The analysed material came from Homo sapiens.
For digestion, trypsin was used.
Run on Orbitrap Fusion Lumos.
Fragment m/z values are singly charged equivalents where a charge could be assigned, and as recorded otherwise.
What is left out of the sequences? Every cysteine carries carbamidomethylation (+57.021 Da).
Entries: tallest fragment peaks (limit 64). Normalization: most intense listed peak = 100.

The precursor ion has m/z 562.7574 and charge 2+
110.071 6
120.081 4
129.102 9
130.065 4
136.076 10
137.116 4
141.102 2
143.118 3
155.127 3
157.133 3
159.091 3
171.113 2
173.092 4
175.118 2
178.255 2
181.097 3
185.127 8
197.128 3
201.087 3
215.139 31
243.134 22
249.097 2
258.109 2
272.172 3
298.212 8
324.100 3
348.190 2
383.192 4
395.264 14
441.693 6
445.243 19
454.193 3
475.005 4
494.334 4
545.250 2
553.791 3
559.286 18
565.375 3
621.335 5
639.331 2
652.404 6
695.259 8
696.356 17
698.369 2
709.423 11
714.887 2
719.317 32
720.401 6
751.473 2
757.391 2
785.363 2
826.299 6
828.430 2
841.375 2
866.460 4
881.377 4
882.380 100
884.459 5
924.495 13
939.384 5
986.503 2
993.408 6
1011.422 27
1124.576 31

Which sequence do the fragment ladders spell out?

The neutral mass calculated from the precursor m/z 562.7574 and charge 2+ is 1123.500 Da.

Start at 19.018 (water plus a proton) and follow the y series from the C-terminus:
y1 185.127: +166.109 = R(+10.01)
y2 348.190: +163.063 = Y
y3 445.243: +97.053 = P
y4 559.286: +114.043 = N
y5 719.317: +160.031 = C(+57.02)
y6 882.380: +163.063 = Y
y7 1011.422: +129.042 = E
Last y -> MH+ (whole peptide): 113.09 = L/I

The peptide comes out as LEYCNPYR[Label:13C(6)15N(4)], calculated mass 1123.500 Da. Note that the steps do not separate L from I.

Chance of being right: 0.99
Fragment matches: 136.076 = immonium Y, 185.127 = y1, 215.139 = a2, 243.134 = b2, 324.100 = int. YC, 348.190 = y2, 441.693 = y6^2+, 445.243 = y3, 559.286 = y4, 719.317 = y5, 882.380 = y6, 993.408 = y7-H2O, 1011.422 = y7